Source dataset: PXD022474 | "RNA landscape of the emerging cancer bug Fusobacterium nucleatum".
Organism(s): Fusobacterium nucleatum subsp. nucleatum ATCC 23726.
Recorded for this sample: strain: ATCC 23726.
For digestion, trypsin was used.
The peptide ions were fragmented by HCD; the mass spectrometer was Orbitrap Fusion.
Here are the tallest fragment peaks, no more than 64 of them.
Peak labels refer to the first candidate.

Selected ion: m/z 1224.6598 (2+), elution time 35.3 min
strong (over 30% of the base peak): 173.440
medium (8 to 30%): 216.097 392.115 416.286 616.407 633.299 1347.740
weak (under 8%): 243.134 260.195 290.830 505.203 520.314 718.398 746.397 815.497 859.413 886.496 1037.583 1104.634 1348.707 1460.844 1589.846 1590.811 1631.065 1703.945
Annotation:
260.195  y(2)
416.286  y(4)
616.407  y(6)
815.497  y(8)
1104.634  y(11)
1347.740  y(13)
1589.846  y(15)
633.299  b(5)
1037.583  b(9)-CH4SO
Suggested sequence: LKDM[+15.9949]ELIELNEAFAAQSLGVIK 90%
Theoretical neutral mass: 2447.2982 Da | Source protein: Acetyl-CoA C-acetyltransferase (atoB, D5RE94) | Location: 308-329 | Organism: Fusobacterium nucleatum | Order not fixed by the main ion series: L1-E5, E8-L9, N10-E11, A12-A14, A15-Q16, S17-L18, G19-V20, I21-K22